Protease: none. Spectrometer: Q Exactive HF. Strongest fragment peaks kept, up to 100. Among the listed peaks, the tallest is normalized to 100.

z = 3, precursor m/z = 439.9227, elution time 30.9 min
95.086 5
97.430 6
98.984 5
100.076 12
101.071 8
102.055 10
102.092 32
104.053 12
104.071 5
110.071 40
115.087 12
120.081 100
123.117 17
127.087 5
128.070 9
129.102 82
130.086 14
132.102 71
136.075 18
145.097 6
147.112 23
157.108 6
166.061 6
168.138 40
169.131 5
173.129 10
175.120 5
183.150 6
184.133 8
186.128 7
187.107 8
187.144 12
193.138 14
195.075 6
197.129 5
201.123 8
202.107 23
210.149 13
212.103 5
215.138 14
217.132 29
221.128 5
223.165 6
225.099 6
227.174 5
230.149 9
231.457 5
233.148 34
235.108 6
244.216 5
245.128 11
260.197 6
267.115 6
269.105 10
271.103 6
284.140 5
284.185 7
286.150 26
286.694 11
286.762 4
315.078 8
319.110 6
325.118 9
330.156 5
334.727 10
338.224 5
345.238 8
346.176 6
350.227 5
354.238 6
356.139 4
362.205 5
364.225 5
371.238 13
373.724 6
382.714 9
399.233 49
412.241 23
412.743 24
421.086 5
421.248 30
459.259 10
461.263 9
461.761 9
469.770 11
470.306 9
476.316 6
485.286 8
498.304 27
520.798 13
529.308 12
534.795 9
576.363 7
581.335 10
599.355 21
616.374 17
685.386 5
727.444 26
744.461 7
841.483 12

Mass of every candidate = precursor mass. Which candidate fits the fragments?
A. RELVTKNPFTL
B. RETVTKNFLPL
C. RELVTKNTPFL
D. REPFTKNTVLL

RELVTKNPFTL, labeled A. How many b and y ions match? 12 for A, 3 for B, 10 for C and 3 for D.

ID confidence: confident, 99%
What each peak is: immonium E at 102.055, immonium F at 120.081, y1 at 132.102, y2-H2O at 215.138, y2 at 233.148, b2 at 286.150, PFT internal at 346.176, y3-H2O at 362.205, b6++ at 364.225, a3 at 371.238, b3 at 399.233, b7-H2O++ at 412.241, b7-NH3++ at 412.743, b7++ at 421.248, y4-H2O at 459.259, b8-NH3++ at 461.263, b8-NH3++ M+1 at 461.761, b8++ at 469.770, a4 at 470.306, b4 at 498.304, b9-NH3++ at 534.795, y10++ at 581.335, b5 at 599.355, b6 at 727.444, b7 at 841.483